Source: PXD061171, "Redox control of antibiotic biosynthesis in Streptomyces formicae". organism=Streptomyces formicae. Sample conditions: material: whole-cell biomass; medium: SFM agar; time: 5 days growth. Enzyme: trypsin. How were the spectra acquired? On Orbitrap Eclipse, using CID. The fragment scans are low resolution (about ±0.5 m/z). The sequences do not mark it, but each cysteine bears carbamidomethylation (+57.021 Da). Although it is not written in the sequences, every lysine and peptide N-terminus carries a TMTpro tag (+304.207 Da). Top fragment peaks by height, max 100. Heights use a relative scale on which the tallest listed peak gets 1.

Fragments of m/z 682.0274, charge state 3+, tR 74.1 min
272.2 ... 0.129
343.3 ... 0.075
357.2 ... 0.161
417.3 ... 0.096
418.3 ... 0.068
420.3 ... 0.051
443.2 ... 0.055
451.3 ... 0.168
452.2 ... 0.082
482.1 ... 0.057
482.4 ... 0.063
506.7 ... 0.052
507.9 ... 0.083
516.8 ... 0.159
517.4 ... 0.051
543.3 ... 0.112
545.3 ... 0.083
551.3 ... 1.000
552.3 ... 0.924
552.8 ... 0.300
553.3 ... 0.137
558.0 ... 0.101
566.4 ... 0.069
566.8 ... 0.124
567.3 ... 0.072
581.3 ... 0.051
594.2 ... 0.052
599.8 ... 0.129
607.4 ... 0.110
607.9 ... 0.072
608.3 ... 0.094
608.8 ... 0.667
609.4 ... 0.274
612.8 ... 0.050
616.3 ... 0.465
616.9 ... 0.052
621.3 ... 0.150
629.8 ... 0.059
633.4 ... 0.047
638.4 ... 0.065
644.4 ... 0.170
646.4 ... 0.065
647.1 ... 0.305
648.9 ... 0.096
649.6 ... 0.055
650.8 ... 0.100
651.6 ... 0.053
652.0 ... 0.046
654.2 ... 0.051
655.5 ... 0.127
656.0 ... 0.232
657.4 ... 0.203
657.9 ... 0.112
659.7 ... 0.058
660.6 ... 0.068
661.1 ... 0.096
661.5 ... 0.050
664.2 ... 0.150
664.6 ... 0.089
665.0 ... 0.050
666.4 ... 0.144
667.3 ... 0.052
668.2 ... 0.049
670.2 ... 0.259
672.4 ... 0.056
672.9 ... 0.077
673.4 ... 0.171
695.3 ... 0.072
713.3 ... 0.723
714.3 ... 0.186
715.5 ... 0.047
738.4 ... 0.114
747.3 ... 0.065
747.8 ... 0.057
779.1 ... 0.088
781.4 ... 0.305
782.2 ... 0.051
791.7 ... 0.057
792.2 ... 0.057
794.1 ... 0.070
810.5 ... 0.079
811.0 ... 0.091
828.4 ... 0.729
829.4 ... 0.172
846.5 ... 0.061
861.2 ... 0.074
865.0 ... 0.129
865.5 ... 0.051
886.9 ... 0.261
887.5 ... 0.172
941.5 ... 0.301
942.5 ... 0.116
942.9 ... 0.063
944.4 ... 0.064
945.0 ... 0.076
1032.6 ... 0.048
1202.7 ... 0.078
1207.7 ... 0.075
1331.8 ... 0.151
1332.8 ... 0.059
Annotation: y2 = 272.2, y3 = 343.3, y7++ = 357.2, y10++ = 506.7, b7++ = 516.8, b8-H2O++ = 543.3, y5 = 545.3, b2 = 551.3, y12++ or b9-H2O++ = 599.8, b9++ = 608.8, y6 = 616.3, b10-H2O++ = 657.4, b10++ = 666.4, y7-H2O = 695.3, y7 = 713.3, y7 isotope = 714.3, y15-H2O++ = 738.4, y15++ = 747.3, b13++ = 794.1, y8 = 828.4, y8 isotope = 829.4, b5 = 846.5, b15++ = 886.9, y9 = 941.5, y9 isotope = 942.5, b7 = 1032.6, b10 = 1331.8, b10 isotope = 1332.8
Peptide matches:
- FVPPTGEALDPASDAPR | 99%
Modifications: only the fixed ones
Formula: C85[13C]7H143N21[15N]2O29
Precursor error: +0.3 ppm
Explained intensity: 45%
Bond coverage: 11 of 16
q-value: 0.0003
Protein: DUF1349 domain-containing protein (KY5_1789c, A0A291Q5P0)